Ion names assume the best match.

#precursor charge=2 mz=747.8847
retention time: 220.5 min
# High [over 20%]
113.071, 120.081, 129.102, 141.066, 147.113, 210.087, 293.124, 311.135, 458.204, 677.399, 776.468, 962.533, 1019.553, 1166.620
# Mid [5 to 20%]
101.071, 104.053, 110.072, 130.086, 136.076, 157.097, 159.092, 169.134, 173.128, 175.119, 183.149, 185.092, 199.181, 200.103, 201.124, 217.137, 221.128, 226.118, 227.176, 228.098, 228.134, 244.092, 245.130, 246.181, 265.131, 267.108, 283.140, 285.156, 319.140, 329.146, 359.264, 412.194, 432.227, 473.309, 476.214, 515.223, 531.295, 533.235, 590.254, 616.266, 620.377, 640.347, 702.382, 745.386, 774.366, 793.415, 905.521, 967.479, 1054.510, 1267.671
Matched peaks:
147.113 → y1
246.181 → y2
359.264 → y3
473.309 → y4
620.377 → y5
677.399 → y6
776.468 → y7
962.533 → y9
1019.553 → y10
1166.620 → y11
1267.671 → y12
141.066 → b1
228.098 → b2
329.146 → b3
476.214 → b4
533.235 → b5
590.254 → b6
129.102 → y1-18
130.086 → y1-17
210.087 → b2-18
311.135 → b3-18
458.204 → b4-18
515.223 → b5-18
113.071 → a1
200.103 → a2
157.097 → internal VG
228.134 → internal NI
244.092 → internal GGE
319.140 → internal GFN
432.227 → internal GFNI
120.081 → imm. F
Likeliest peptide: [Carbamyl]-PSTFGGEVGFNIVK - 99%
Elemental formula: C68H103N17O21
Calculated monoisotopic mass: 1493.7514 Da
Error: +2.3 ppm
Matched intensity: 68%
Order not fixed by the main ion series: none

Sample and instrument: The sample was taken from Homo sapiens. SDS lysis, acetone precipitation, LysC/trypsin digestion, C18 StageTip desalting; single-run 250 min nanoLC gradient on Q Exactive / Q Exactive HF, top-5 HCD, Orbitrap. Experimental condition: material: cell line; strain: KURAMOCHI. Cleaved with trypsin. Precursors were fragmented using HCD.